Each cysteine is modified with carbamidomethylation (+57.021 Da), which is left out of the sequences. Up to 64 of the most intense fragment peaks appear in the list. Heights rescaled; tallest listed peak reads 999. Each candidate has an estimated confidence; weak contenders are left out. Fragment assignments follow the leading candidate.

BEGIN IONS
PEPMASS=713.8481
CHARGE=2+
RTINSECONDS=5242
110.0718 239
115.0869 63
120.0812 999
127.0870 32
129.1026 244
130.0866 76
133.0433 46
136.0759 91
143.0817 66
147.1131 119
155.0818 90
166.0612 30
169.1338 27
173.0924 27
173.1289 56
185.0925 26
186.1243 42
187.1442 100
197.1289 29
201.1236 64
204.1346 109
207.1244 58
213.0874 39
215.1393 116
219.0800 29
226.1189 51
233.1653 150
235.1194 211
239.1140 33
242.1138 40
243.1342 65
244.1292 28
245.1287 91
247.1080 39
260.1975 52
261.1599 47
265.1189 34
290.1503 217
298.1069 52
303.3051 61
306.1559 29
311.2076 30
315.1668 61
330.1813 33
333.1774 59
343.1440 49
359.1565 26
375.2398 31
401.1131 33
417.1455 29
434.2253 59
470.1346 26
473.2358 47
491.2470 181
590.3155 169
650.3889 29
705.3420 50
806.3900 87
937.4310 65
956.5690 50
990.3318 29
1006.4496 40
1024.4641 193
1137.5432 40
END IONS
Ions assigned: 120.08: imm. F; 129.10: y1-H2O; 290.15: b3; 1024.46: y10; 491.25: y5; 590.32: y6; 233.17: internal-FL-CO; 147.11: y1; 204.13: y2; 806.39: y8; 130.09: y1-NH3; 143.08: b2; 937.43: y9; 201.12: internal-LS; 115.09: a2; 315.17: y3-H2O; 333.18: y3; 434.23: y4; 173.13: internal-LS-CO; 705.34: y7; 261.16: internal-FL; 473.24: y5-H2O; 186.12: y2-H2O; 1137.54: y11; 1006.45: y10-H2O; 219.08: internal-SM
Rank 1: AAFLSMTDVGTEGK
Conf.: 0.99
Alternatives: none
Mods: none
Elemental formula: C61H99N15O22S
Error: +0.5 ppm
Intensity explained: 61%
Organism: Mus musculus
Neutral mass: 1425.682 Da

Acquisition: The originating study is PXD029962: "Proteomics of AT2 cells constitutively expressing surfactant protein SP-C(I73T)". Sample from Mus musculus. The digest was prepared with trypsin. Fragmentation by HCD; spectra measured on Q Exactive HF.